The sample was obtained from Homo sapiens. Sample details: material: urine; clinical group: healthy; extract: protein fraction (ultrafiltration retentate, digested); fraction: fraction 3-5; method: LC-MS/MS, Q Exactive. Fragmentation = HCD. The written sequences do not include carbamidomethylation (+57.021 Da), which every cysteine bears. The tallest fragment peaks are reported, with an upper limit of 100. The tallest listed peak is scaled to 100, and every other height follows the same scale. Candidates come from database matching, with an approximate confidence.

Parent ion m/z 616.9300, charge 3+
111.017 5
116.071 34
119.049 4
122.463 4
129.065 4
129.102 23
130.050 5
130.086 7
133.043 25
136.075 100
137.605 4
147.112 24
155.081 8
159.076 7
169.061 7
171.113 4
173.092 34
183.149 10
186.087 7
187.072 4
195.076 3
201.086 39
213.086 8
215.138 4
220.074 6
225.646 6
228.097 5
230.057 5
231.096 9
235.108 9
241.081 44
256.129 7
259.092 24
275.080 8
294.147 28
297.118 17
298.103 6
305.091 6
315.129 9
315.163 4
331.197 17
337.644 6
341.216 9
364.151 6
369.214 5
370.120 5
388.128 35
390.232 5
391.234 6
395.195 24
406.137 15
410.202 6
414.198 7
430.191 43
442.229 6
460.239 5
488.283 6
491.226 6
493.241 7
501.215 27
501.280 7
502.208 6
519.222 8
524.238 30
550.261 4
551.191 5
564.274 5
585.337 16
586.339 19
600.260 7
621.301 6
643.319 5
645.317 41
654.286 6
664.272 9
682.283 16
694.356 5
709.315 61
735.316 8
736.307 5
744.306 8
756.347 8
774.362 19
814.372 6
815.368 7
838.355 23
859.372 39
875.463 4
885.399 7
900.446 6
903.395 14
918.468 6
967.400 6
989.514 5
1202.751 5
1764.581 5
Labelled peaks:
mz,ion
129.102,y1-H2O
130.086,y1-NH3
133.043,a1
136.075,immonium Y
147.112,y1
220.074,a2
230.057,b2-H2O
294.147,y2
297.118,int. EGQ-H2O
305.091,b3
315.129,int. EGQ
331.197,y3-CH4SO
364.151,int. YAE
388.128,b4-H2O
395.195,y3
406.137,b4
460.239,y4-CH4SO
491.226,a5
501.215,b5-H2O
519.222,b5
524.238,y4
645.317,y6-CH4SO
654.286,a6
664.272,b6-H2O
682.283,b6
709.315,y6
735.316,b7-H2O
774.362,y7-CH4SO
838.355,y7
967.400,y8
First choice: CSGTIYAEEEGQETM(+15.99)K
Confidence in the match: very likely
PTMs: oxidation on M15 | Chemical formula: C74H117N19O32S2 | Mass error: +6.9 ppm | Backbone bonds with an ion: 11 of 15 | Protein's organism: Homo sapiens | Precursor neutral mass: 1847.768 Da